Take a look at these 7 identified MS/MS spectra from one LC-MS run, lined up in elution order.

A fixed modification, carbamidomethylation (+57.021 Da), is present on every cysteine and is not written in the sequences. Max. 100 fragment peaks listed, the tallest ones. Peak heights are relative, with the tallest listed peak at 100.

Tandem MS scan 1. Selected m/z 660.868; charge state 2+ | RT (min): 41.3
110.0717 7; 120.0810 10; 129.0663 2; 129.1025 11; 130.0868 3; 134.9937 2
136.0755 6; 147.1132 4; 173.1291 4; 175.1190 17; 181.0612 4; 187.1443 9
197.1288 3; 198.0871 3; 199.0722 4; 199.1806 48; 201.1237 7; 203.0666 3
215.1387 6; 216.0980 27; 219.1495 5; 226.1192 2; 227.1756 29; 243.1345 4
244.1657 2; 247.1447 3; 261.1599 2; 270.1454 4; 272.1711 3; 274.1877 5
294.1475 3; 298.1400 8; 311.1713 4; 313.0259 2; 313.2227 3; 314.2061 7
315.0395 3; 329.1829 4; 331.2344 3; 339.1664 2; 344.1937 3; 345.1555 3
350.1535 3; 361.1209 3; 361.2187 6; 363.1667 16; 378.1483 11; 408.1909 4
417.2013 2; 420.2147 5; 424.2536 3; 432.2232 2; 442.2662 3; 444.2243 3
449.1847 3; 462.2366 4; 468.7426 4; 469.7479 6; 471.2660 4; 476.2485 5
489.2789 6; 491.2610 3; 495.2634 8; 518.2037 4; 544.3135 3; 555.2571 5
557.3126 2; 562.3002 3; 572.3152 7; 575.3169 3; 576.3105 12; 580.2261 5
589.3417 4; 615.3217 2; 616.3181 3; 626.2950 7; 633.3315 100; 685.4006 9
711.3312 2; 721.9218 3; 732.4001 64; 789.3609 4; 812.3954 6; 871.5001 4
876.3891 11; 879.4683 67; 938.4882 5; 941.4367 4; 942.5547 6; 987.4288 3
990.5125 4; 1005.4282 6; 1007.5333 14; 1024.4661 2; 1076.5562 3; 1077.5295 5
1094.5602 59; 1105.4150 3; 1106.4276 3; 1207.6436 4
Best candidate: LLSQFVGSQSVR, 99%
Calculated monoisotopic mass: 1319.7197 Da; Bond coverage: 11 of 11; Neutral mass: 1319.721 Da; Order not shown by the fragments: none
Peak labels: 120.0810 F immonium | 173.1291 internal LS-CO | 175.1190 y1 | 198.0871 internal SQ-H2O | 199.1806 a2 | 201.1237 internal LS | 216.0980 internal SQ | 219.1495 internal FV-CO | 227.1756 b2 | 247.1447 internal FV | 274.1877 y2 | 311.1713 internal LSQ-H2O | 314.2061 b3 | 329.1829 internal LSQ | 344.1937 y3-NH3 | 345.1555 internal SQF-H2O | 361.2187 y3 | 363.1667 internal SQF | 424.2536 b4-H2O | 432.2232 internal QFVG | 442.2662 b4 | 462.2366 internal SQFV | 471.2660 y4-H2O | 476.2485 internal LSQF | 489.2789 y4 | 495.2634 y9-H2O^2 | 576.3105 y5 | 615.3217 y6-H2O | 633.3315 y6 | 732.4001 y7 | 879.4683 y8 | 1007.5333 y9 | 1076.5562 y10-H2O | 1077.5295 y10-NH3 | 1094.5602 y10 | 1207.6436 y11

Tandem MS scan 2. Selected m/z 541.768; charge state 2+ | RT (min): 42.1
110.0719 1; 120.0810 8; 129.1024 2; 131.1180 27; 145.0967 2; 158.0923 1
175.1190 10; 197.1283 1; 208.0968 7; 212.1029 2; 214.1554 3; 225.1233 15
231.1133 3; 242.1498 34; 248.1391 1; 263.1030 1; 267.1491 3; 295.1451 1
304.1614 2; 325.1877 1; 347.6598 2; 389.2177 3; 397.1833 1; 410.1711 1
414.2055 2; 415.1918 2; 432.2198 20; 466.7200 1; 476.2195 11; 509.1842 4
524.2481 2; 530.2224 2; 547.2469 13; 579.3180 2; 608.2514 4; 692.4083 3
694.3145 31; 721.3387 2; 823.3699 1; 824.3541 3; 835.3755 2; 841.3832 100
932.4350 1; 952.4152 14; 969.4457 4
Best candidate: LQFFDQER, 99%
Calculated monoisotopic mass: 1081.5193 Da; Bond coverage: 7 of 7; Neutral mass: 1081.521 Da; Order not shown by the fragments: none
Peak labels: 120.0810 F immonium | 158.0923 y1-NH3 | 175.1190 y1 | 214.1554 a2 | 225.1233 b2-NH3 | 242.1498 b2 | 263.1030 internal FD | 267.1491 internal FF-CO | 295.1451 internal FF | 304.1614 y2 | 347.6598 y5^2 | 389.2177 b3 | 410.1711 internal FFD | 414.2055 y3-H2O | 415.1918 y3-NH3 | 432.2198 y3 | 476.2195 y7-H2O^2 | 530.2224 y4-NH3 | 547.2469 y4 | 694.3145 y5 | 823.3699 y6-H2O | 824.3541 y6-NH3 | 841.3832 y6 | 952.4152 y7-NH3 | 969.4457 y7

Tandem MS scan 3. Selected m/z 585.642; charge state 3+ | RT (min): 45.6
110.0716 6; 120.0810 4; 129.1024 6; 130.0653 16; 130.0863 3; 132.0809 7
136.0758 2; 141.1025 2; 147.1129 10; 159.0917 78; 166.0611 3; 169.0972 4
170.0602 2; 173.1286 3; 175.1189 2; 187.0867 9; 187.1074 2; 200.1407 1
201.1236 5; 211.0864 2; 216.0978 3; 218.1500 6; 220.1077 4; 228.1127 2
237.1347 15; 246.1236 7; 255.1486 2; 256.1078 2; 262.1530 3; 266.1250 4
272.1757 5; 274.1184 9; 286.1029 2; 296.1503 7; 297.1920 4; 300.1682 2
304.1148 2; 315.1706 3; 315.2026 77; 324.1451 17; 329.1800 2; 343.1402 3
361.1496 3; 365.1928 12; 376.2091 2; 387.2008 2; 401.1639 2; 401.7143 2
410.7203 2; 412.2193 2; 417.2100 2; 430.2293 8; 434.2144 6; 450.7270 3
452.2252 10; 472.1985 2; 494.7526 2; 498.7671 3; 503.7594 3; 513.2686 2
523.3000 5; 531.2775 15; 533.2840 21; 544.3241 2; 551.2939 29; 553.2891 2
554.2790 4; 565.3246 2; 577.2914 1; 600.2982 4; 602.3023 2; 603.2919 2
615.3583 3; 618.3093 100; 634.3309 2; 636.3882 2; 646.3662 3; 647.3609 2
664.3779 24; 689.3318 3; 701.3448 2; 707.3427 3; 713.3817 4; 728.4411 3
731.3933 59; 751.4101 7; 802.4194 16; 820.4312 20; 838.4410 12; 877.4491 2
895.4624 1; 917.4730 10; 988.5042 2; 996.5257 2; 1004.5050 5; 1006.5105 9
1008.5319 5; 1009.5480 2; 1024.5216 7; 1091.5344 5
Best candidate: VHQSVISSWLSTDPAK, 99%
Calculated monoisotopic mass: 1753.8999 Da; Bond coverage: 14 of 15; Neutral mass: 1753.904 Da; Order not shown by the fragments: V1-H2
Peak labels: 110.0716 H immonium | 129.1024 y1-H2O | 130.0863 y1-NH3 | 141.1025 internal PA-CO | 147.1129 y1 | 159.0917 W immonium | 169.0972 internal PA | 187.1074 internal SV | 200.1407 y2-H2O | 201.1236 y2-NH3 | 216.0978 internal QS | 218.1500 y2 | 237.1347 b2 | 246.1236 internal SW-CO | 256.1078 internal SW-H2O | 266.1250 internal HQ | 272.1757 internal WL-CO | 274.1184 internal SW | 286.1029 internal STD-H2O | 297.1920 y3-H2O | 300.1682 internal WL | 304.1148 internal STD | 315.2026 y3 | 343.1402 internal SSW-H2O | 361.1496 internal SSW | 365.1928 b3 | 376.2091 b7^2 | 387.2008 internal SWL | 401.1639 internal STDP | 410.7203 b8-H2O^2 | 412.2193 y4-H2O | 430.2293 y4 | 434.2144 b4-H2O | 450.7270 y8-NH3^2 | 452.2252 b4 | 503.7594 b9-H2O^2 | 513.2686 y5-H2O | 523.3000 a5 | 531.2775 y5 | 533.2840 b5-H2O | 551.2939 b5 | 600.2982 y6-H2O | 618.3093 y6 | 646.3662 b6-H2O | 664.3779 b6 | 713.3817 y7-H2O | 731.3933 y7 | 751.4101 b7 | 820.4312 b8-H2O | 838.4410 b8 | 917.4730 y8 | 996.5257 a9 | 1004.5050 y9 | 1006.5105 b9-H2O | 1024.5216 b9 | 1091.5344 y10

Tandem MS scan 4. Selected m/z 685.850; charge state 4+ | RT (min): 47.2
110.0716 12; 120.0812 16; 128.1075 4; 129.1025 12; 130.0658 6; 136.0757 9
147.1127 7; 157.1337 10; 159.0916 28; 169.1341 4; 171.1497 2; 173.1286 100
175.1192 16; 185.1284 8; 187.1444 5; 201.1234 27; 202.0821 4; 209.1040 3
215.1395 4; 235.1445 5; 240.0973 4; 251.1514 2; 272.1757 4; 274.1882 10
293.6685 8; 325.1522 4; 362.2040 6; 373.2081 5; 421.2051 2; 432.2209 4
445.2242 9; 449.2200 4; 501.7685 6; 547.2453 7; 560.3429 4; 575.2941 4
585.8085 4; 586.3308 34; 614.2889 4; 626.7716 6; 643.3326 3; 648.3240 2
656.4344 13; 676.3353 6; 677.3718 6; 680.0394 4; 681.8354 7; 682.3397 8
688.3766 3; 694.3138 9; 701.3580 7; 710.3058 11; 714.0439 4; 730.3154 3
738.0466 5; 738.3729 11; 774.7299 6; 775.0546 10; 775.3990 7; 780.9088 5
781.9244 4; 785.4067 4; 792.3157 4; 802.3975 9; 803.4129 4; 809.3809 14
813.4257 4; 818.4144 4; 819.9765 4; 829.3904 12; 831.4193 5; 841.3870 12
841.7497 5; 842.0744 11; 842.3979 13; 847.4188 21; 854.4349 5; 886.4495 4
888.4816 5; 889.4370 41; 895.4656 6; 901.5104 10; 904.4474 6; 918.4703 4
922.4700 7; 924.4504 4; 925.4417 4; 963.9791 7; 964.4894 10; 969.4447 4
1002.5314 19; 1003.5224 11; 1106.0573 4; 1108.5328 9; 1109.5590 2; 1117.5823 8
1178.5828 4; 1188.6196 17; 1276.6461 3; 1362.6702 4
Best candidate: SISNQANVHQSVISSWLSTDPAKDR, 99%
Calculated monoisotopic mass: 2739.3576 Da; Bond coverage: 16 of 24; Neutral mass: 2739.371 Da; Order not shown by the fragments: S1-I2, N4-Q5, N7-V8, S11-V12, P21-D24
Peak labels: 110.0716 H immonium | 159.0916 W immonium | 173.1286 a2 | 175.1192 y1 | 201.1234 b2 | 202.0821 internal SN | 293.6685 y5^2 | 445.2242 y8^2 | 501.7685 y9^2 | 585.8085 y10-H2O^2 | 586.3308 y5 | 681.8354 y12^2 | 682.3397 y12^2+i | 701.3580 y6 | 714.0439 y19^3 | 738.3729 y13^2 | 802.3975 y7 | 818.4144 y22^3 | 831.4193 y15^2 | 847.4188 y23^3 | 886.4495 y16-H2O^2 | 889.4370 y8 | 895.4656 y16^2 | 963.9791 y17^2 | 964.4894 y17^2+i | 1002.5314 y9 | 1106.0573 y20^2 | 1188.6196 y10 | 1362.6702 y12

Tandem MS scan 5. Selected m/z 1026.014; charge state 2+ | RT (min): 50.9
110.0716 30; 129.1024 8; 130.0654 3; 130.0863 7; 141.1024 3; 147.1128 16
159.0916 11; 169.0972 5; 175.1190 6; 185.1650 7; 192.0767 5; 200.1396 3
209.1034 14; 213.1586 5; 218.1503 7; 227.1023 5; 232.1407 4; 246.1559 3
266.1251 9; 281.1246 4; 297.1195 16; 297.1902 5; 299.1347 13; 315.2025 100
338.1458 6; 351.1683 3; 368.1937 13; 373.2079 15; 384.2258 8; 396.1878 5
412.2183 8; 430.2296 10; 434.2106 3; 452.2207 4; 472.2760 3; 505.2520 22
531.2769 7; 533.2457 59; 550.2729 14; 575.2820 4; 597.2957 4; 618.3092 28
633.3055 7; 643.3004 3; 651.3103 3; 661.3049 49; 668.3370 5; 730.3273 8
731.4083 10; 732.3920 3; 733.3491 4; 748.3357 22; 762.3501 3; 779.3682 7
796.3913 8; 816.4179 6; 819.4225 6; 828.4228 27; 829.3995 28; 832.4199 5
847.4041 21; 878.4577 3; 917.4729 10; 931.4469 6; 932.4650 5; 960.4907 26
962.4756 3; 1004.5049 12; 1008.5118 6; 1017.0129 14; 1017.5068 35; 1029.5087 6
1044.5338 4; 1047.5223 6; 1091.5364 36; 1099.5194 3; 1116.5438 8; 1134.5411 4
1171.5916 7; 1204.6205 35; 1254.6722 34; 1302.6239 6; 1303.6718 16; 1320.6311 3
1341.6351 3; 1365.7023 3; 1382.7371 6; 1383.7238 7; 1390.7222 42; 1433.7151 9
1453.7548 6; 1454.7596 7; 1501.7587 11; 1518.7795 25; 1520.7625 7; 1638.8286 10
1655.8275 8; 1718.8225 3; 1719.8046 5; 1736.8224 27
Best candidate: [Gln->pyro-Glu]-QANVHQSVISSWLSTDPAK, 99%
Calculated monoisotopic mass: 2050.0120 Da; Bond coverage: 16 of 18; Neutral mass: 2050.013 Da; Order not shown by the fragments: Q1-N3
Peak labels: 110.0716 H immonium | 129.1024 y1-H2O | 130.0863 y1-NH3 | 141.1024 internal PA-CO | 147.1128 y1 | 159.0916 W immonium | 169.0972 internal PA | 185.1650 internal VI-CO | 200.1396 y2-H2O | 213.1586 internal VI | 218.1503 y2 | 266.1251 internal HQ | 297.1195 b3 | 297.1902 y3-H2O | 315.2025 y3 | 368.1937 a4 | 396.1878 b4 | 412.2183 y4-H2O | 430.2296 y4 | 505.2520 a5 | 531.2769 y5 | 533.2457 b5 | 618.3092 y6 | 633.3055 a6 | 643.3004 b6-H2O | 661.3049 b6 | 730.3273 b7-H2O | 748.3357 b7 | 819.4225 y15-H2O^2 | 828.4228 y15^2 | 829.3995 b8-H2O | 847.4041 b8 | 917.4729 y8 | 960.4907 b9 | 1004.5049 y9 | 1017.0129 parent-H2O^2 | 1017.5068 parent-NH3^2 | 1029.5087 b10-H2O | 1047.5223 b10 | 1091.5364 y10 | 1116.5438 b11-H2O | 1204.6205 y11 | 1302.6239 b12-H2O | 1320.6311 b12 | 1390.7222 y13 | 1433.7151 b13 | 1501.7587 y14-NH3 | 1518.7795 y14 | 1520.7625 b14 | 1655.8275 y15 | 1718.8225 b16-H2O | 1719.8046 b16-NH3 | 1736.8224 b16

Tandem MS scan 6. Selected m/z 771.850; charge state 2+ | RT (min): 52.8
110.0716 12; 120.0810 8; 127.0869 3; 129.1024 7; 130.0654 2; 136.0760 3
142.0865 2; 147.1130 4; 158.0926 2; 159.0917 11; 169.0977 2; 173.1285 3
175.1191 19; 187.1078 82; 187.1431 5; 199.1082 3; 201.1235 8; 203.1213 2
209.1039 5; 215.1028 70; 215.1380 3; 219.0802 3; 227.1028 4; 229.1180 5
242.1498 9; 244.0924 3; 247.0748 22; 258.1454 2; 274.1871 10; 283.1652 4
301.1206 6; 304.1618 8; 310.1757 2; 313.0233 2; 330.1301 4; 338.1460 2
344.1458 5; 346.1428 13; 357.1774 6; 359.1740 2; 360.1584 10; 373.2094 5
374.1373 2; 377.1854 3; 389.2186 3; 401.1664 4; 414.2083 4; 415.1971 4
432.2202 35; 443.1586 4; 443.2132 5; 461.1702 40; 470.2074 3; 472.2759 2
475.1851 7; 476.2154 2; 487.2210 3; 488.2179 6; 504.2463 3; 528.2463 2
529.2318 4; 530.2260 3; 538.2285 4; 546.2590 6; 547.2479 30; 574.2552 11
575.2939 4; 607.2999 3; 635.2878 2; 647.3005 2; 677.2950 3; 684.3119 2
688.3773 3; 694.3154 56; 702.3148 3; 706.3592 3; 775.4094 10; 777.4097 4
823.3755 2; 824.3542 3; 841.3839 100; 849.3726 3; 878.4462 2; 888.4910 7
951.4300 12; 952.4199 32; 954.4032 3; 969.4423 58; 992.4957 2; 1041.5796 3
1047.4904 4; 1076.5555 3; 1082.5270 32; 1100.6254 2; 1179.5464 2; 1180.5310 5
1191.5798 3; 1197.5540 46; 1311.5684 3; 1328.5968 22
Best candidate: DVMDLQFFDQER, 99%
Calculated monoisotopic mass: 1541.6820 Da; Bond coverage: 10 of 11; Neutral mass: 1541.685 Da; Order not shown by the fragments: D1-V2
Peak labels: 120.0810 F immonium | 158.0926 y1-NH3 | 175.1191 y1 | 187.1078 a2 | 201.1235 internal DL-CO | 215.1028 b2 | 219.0802 internal MD-CO | 229.1180 internal DL | 242.1498 internal LQ | 244.0924 internal DQ | 247.0748 internal MD | 304.1618 y2 | 346.1428 b3 | 357.1774 internal DLQ | 360.1584 internal MDL | 389.2186 internal LQF | 414.2083 y3-H2O | 415.1971 y3-NH3 | 432.2202 y3 | 443.1586 b4-H2O | 461.1702 b4 | 476.2154 y7-H2O^2 | 488.2179 internal MDLQ | 504.2463 internal DLQF | 529.2318 y4-H2O | 530.2260 y4-NH3 | 538.2285 internal QFFD | 546.2590 a5 | 547.2479 y4 | 574.2552 b5 | 677.2950 y5-NH3 | 694.3154 y5 | 702.3148 b6 | 823.3755 y6-H2O | 824.3542 y6-NH3 | 841.3839 y6 | 951.4300 y7-H2O | 952.4199 y7-NH3 | 969.4423 y7 | 1082.5270 y8 | 1179.5464 y9-H2O | 1180.5310 y9-NH3 | 1197.5540 y9 | 1311.5684 y10-NH3 | 1328.5968 y10

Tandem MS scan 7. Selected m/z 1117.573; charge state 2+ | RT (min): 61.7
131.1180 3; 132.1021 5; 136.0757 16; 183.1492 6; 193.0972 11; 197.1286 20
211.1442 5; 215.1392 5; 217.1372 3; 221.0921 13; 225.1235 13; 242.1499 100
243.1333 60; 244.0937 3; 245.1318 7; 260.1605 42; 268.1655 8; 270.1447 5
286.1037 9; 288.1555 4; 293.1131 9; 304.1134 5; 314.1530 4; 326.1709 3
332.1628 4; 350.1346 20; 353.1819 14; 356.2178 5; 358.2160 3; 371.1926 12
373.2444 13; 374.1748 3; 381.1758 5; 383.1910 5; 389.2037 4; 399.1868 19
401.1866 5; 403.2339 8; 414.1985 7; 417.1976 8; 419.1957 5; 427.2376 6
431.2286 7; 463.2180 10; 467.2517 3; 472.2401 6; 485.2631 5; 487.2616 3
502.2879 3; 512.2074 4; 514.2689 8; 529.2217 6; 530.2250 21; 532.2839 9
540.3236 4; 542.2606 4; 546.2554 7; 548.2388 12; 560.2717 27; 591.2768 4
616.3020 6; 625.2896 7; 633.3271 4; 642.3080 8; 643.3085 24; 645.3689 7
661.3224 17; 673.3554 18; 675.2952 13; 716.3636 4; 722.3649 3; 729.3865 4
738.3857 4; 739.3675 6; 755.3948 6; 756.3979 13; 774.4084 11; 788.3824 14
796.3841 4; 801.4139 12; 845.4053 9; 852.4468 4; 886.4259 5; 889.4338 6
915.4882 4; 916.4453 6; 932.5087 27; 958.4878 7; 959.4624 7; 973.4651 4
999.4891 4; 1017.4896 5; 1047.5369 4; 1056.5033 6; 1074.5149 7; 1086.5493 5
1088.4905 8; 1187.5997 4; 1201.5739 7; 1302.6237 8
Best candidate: ESSLMLLDQGLDPLGYEIQL, 99%
Calculated monoisotopic mass: 2233.1188 Da; Bond coverage: 15 of 19; Neutral mass: 2233.131 Da; Order not shown by the fragments: E1-S3, P13-L14, G15-Y16
Peak labels: 132.1021 y1 | 136.0757 Y immonium | 242.1499 y2-H2O | 243.1333 y2-NH3 | 260.1605 y2 | 268.1655 internal PLG | 270.1447 internal SSL-H2O | 286.1037 b3-H2O | 288.1555 internal SSL | 304.1134 b3 | 314.1530 internal SLM-H2O | 326.1709 internal LDP | 332.1628 internal SLM | 350.1346 internal GYE | 353.1819 internal EIQ-H2O | 356.2178 y3-NH3 | 358.2160 internal LML | 371.1926 internal EIQ | 373.2444 y3 | 383.1910 internal GLDP | 389.2037 a4 | 399.1868 b4-H2O | 414.1985 internal LDQG | 417.1976 b4 | 419.1957 internal SSLM | 431.2286 internal PLGY | 463.2180 internal LGYE | 485.2631 y4-NH3 | 502.2879 y4 | 530.2250 b5-H2O | 548.2388 b5 | 560.2717 internal PLGYE | 633.3271 a6 | 643.3085 b6-H2O | 661.3224 b6 | 673.3554 internal PLGYEI | 722.3649 y6 | 756.3979 b7-H2O | 774.4084 b7 | 889.4338 b8 | 915.4882 y8-NH3 | 932.5087 y8 | 999.4891 b9-H2O | 1017.4896 b9 | 1047.5369 y9 | 1056.5033 b10-H2O | 1074.5149 b10 | 1187.5997 b11 | 1302.6237 b12

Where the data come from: Species sampled: Homo sapiens. MS2 fragmentation method: HCD.